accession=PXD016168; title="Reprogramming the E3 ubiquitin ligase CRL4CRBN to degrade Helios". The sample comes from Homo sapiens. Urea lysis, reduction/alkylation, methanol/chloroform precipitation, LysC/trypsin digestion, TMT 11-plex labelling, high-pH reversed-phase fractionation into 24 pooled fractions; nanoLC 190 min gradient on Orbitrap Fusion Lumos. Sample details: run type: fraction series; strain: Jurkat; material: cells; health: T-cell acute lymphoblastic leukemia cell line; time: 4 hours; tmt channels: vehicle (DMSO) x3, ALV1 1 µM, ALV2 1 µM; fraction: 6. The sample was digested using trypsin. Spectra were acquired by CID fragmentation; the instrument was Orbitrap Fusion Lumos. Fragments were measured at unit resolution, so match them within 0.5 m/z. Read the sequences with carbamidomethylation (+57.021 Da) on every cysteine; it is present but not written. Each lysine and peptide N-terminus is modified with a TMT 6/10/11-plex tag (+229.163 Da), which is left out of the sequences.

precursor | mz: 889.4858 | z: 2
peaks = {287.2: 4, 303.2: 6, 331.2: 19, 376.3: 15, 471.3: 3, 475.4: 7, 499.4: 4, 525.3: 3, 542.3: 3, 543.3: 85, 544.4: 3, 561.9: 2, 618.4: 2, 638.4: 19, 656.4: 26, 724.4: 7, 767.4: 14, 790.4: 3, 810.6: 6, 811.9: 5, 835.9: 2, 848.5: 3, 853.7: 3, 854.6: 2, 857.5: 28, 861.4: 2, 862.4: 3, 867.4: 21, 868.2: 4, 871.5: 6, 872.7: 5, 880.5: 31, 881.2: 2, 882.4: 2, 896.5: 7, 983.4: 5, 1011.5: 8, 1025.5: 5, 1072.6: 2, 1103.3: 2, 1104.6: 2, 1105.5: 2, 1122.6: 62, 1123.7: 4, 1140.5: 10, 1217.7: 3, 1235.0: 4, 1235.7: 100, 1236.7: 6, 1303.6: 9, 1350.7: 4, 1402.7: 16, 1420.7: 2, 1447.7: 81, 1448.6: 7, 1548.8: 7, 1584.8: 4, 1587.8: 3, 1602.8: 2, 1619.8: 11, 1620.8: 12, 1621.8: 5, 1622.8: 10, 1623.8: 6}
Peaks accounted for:
376.3 y1 +K
475.4 y2 +V
767.4 y4 +EY
896.5 y5 +E
1025.5 y6 +E
1122.6 y7 +P
561.9 y7^2
1235.7 y8 +L
618.4 y8^2
1350.7 y9 +D
1447.7 y10 +P
724.4 y10^2
331.2 b1 +T
543.3 b3 +PD
656.4 b4 +L
882.4 b6 +PE
1011.5 b7 +E
1140.5 b8 +E
1303.6 b9 +Y
1402.7 b10 +V
1104.6 y7-H2O
1217.7 y8-H2O
525.3 b3-H2O
303.2 a1
638.4 y3 or b4-H2O
880.5 precursor-H2O^2
544.4 b3 M+1
1123.7 y7 M+1
1236.7 y8 M+1
1448.6 y10 M+1
Best match: TPDLPEEEYVK
Reliability: 99%
Not ruled out: n/a
PTMs: only the fixed ones | Elemental formula: C75[13C]8H130N14[15N]2O26 | Explained intensity: 76% | Bond coverage: 10 of 10 | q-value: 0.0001 | Organism: Homo sapiens | Residues whose order the peaks leave open: none